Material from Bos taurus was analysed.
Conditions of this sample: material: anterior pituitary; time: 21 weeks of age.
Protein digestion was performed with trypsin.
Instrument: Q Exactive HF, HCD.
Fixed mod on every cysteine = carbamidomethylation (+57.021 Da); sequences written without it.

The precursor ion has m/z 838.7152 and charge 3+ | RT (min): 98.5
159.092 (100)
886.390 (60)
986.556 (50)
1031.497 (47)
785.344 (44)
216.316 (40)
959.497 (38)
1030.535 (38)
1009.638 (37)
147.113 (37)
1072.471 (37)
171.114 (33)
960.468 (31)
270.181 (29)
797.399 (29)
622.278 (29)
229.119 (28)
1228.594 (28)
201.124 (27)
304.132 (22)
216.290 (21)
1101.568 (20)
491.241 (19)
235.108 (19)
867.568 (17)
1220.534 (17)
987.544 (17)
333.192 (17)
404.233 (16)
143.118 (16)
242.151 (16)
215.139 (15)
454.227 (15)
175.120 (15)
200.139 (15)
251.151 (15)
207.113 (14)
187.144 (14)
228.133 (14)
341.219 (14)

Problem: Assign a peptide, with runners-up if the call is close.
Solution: HLYPNTAYAYTFWTYMMNAR [confident, 99%]

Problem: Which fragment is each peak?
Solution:
175.120 → y1 +R
491.241 → y4 +MNA
622.278 → y5 +M
785.344 → y6 +Y
886.390 → y7 +T
1072.471 → y8 +W
251.151 → b2 +HL
797.399 → b7
960.468 → b8 +Y
1031.497 → b9 +A
159.092 → imm W

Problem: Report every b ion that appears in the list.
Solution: b2, b7, b8 and b9.

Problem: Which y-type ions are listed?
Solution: y1, y4, y5, y6, y7 and y8.

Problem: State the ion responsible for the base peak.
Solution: At m/z 159.092 the ion is imm W, which denotes the immonium ion of tryptophan.